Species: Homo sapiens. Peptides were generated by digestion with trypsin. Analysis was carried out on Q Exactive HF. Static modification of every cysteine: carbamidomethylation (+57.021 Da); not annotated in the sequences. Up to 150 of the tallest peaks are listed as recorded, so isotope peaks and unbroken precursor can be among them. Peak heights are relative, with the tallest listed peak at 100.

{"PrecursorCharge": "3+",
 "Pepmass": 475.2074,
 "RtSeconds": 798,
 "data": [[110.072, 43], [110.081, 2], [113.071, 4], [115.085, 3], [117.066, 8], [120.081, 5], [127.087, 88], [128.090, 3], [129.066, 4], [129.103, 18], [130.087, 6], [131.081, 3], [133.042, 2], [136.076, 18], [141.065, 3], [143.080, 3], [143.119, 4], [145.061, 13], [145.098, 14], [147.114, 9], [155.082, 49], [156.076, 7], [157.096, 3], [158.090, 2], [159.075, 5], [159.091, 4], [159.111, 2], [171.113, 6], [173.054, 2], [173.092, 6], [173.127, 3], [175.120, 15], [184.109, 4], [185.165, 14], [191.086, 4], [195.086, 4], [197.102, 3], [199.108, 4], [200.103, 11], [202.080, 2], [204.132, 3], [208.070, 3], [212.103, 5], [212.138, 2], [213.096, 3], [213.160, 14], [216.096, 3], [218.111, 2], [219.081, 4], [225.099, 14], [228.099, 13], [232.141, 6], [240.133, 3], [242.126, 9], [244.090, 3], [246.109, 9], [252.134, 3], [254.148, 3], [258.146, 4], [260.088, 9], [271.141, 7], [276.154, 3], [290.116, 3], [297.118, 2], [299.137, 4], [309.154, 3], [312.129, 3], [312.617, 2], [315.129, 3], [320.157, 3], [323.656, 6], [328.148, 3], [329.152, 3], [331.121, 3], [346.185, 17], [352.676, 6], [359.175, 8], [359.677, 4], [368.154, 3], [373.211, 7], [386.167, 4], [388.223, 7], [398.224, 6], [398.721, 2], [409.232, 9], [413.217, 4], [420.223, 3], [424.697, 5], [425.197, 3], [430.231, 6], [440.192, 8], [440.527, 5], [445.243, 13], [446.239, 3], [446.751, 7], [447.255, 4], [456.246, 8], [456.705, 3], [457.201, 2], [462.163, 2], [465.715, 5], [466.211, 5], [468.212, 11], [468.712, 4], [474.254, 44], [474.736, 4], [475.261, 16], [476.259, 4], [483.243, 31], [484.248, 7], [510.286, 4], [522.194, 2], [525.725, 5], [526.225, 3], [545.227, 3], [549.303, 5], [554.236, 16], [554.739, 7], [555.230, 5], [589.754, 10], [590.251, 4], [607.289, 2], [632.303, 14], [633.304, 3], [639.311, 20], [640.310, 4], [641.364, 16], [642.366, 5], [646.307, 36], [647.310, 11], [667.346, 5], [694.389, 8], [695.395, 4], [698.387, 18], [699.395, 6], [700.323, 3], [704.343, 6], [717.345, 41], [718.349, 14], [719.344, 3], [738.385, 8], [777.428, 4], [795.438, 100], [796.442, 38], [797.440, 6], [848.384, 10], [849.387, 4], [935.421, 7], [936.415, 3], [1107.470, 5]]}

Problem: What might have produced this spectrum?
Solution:
* SGTAGDSMAYHNGR, 99%

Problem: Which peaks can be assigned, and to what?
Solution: 110.072 = immonium H, 717.345 = y6, 646.307 = y5, 483.243 = y4, 136.076 = immonium Y, 346.185 = y3, 554.236 = y10^2+, 175.120 = y1, 718.349 = y6 isotope, 228.099 = b3-H2O, 145.061 = b2, 647.310 = y5 isotope, 468.212 = y8^2+, 589.754 = y11^2+, 848.384 = y7, 242.126 = y4^2+, 246.109 = b3, 260.088 = internal GDS, 359.175 = y6^2+, 117.066 = a2, 935.421 = y8, 484.248 = y4 isotope, 554.739 = y10^2+ isotope, 232.141 = y2, 323.656 = y5^2+, 525.725 = y9^2+, 1107.470 = y10, 466.211 = y4-NH3, 424.697 = y7^2+, 468.712 = y8^2+ isotope, 590.251 = y11^2+ isotope, 299.137 = b4-H2O, 359.677 = y6^2+ isotope, 849.387 = y7 isotope, 526.225 = y9^2+ isotope, 425.197 = y7^2+ isotope, 700.323 = y6-NH3, 290.116 = internal SMA, 545.227 = y10-H2O^2+, 158.090 = y1-NH3, 218.111 = a3

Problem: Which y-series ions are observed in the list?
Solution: y1, y2, y3, y4, y5, y6, y7, y8, y9, y10 and y11.

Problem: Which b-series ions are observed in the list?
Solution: b2 and b3.